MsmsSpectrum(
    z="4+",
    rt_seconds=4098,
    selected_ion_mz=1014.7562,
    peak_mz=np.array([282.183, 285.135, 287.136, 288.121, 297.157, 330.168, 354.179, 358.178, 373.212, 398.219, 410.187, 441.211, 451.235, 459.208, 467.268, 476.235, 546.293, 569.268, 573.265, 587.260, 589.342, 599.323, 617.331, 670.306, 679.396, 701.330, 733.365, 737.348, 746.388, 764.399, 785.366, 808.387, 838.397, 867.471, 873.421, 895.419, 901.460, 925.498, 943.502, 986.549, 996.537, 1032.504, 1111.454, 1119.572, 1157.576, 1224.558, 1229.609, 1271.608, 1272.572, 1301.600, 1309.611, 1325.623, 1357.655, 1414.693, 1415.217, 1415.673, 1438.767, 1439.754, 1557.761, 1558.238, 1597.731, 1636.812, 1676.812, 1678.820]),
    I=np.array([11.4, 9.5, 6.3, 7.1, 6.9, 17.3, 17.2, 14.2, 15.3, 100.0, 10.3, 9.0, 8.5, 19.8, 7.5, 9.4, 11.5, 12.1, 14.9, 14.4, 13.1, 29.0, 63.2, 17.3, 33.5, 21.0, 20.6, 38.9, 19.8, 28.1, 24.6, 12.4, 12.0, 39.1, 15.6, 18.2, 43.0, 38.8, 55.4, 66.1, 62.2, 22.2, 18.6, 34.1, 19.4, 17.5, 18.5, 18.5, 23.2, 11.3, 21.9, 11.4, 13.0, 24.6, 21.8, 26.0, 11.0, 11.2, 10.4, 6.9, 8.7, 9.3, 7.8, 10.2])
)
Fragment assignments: internal GTE at 288.121, b3 at 330.168, y3 at 373.212, b4 at 459.208, b5-H2O at 569.268, b5 at 587.260, y6-H2O at 670.306, y7 at 785.366, y23+++ at 873.421, b17++ at 925.498, y30+++ at 1119.572, b34+++ at 1271.608, y23++ at 1309.611, y24-NH3++ at 1357.655, y25++ at 1414.693, b13 at 1438.767, y30++ at 1678.820
Proposed peptide: SIEEQLGTEIKPIPSNIDKSLYVAEYHSEPAEDEKP (probable, 90%)
Mods: none | Chemical formula: C179H279N43O64 | Source protein: Probable ATP-dependent RNA helicase DDX6 (Ddx6, P54823) | Position in protein: 448-483 | Organism: Mus musculus | Measured neutral mass: 4054.996 Da | Order taken from the database: S1-E3, G7-K11, P12-I13, P14-I17, D18-E29, P30-D33, K35-P36

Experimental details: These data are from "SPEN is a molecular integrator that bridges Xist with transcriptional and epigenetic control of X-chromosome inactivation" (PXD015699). The sample material stems from Mus musculus. Sample conditions: material: nuclear extract; extract: GFP-trap immunoprecipitate. Proteins were cut into peptides with trypsin. Fragmentation by HCD; spectra measured on Q Exactive HF-X.